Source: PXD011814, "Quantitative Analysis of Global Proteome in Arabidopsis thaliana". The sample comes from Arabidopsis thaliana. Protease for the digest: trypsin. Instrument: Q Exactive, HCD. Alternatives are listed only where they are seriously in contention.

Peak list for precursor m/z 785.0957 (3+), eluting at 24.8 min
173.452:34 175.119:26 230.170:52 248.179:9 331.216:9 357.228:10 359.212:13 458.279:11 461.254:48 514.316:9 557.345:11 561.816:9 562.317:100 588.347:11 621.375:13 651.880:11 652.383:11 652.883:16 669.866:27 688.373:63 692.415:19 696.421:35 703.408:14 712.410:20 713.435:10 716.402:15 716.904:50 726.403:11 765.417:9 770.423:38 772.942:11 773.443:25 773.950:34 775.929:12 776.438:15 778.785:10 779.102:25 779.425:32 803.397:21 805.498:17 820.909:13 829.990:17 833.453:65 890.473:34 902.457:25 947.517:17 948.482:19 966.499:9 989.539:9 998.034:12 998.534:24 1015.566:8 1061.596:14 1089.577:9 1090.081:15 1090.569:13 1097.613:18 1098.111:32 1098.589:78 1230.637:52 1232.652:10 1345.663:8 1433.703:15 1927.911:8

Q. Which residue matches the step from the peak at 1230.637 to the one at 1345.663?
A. Observed 115.026, residue mass 115.027, matched to aspartate (D).

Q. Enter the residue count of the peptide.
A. A total of 19 residues.

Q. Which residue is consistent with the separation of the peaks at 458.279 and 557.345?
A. The spacing of 99.066 matches valine (V), whose residue mass is 99.068.

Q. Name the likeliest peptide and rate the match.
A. [TMT6plex]-EVVRPPTDTNIVDNLTGQR
Confidence: 99%

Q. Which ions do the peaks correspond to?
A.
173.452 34 unassigned
175.119 26 y1
230.170 52 intact tag
248.179 9 unassigned
331.216 9 a1
357.228 10 b4^2+
359.212 13 b1
458.279 11 b2
461.254 48 unassigned
514.316 9 unassigned
557.345 11 b3
561.816 9 unassigned
562.317 100 b8^2+
588.347 11 unassigned
621.375 13 unassigned
651.880 11 unassigned
652.383 11 unassigned
652.883 16 unassigned
669.866 27 b10^2+
688.373 63 y6
692.415 19 unassigned
696.421 35 b4-17
703.408 14 unassigned
712.410 20 unassigned
713.435 10 unassigned
716.402 15 unassigned
716.904 50 unassigned
726.403 11 b11^2+
765.417 9 unassigned
770.423 38 unassigned
772.942 11 unassigned
773.443 25 unassigned
773.950 34 unassigned
775.929 12 b12^2+
776.438 15 b12^2+ isotope
778.785 10 unassigned
779.102 25 p-18^3+
779.425 32 p-17^3+
803.397 21 y7
805.498 17 unassigned
820.909 13 y15^2+
829.990 17 unassigned
833.453 65 b13^2+
890.473 34 b14^2+
902.457 25 y8
947.517 17 unassigned
948.482 19 y17^2+
966.499 9 unassigned
989.539 9 unassigned
998.034 12 y18^2+
998.534 24 y9-17
1015.566 8 y9
1061.596 14 unassigned
1089.577 9 unassigned
1090.081 15 b18^2+
1090.569 13 unassigned
1097.613 18 unassigned
1098.111 32 unassigned
1098.589 78 unassigned
1230.637 52 y11
1232.652 10 unassigned
1345.663 8 y12
1433.703 15 unassigned
1927.911 8 unassigned

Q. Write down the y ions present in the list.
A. y1, y6, y7, y8, y9, y11, y12, y15, y17 and y18.

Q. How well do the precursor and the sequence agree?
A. m/z calculated: 785.0940. Resulting error: +2.2 ppm.

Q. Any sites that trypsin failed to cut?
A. No missed cleavages.

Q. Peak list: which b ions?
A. b1, b2, b3, b4, b8, b10, b11, b12, b13, b14 and b18.